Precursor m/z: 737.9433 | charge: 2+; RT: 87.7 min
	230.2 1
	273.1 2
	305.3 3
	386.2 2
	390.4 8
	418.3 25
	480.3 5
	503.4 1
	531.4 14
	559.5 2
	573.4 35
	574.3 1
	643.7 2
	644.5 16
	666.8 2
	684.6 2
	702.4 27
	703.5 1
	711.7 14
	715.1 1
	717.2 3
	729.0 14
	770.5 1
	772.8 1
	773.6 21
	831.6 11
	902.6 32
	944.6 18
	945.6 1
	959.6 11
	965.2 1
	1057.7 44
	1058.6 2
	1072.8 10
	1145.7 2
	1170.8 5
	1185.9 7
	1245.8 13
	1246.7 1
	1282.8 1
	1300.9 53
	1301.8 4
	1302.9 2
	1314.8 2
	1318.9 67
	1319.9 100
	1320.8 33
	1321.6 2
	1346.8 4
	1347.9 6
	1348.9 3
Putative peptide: [+304.2071]-LLIEEGLLDR
Certainty: confident
Molecular formula: C60[13C]7H116N14[15N]2O20
Monoisotopic mass: 1473.8727 Da
Share of listed intensity explained: 56%
Backbone bonds with an ion: 9 of 9
Organism: Streptomyces venezuelae
Peak identities: 390.4 (a1), 418.3 (b1), 531.4 (b2), 573.4 (y5), 574.3 (y5 iso1), 644.5 (b3), 702.4 (y6), 703.5 (y6 iso1), 729.0 (precursor-H2O 2+), 773.6 (b4), 831.6 (y7), 902.6 (b5), 944.6 (y8), 945.6 (y8 iso1), 959.6 (b6), 1057.7 (y9), 1058.6 (y9 iso1), 1072.8 (b7), 1185.9 (b8), 1282.8 (b9-H2O), 1300.9 (b9), 1301.8 (b9 iso1)

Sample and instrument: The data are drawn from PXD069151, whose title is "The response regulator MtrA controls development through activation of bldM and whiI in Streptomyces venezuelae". The sample analysed here came from Streptomyces venezuelae. Recorded for this sample: strain: NRRL B-65442; material: mycelium from agar colonies; time: 5 days; mixed channels: wild type and mtrA deletion, each on MYM agar and R2YE agar; genome: NZ_CP018074.1. Protease: trypsin. Fragment spectra were generated by CID and measured on Orbitrap Eclipse. Expect fragment mass errors of up to 0.5 m/z.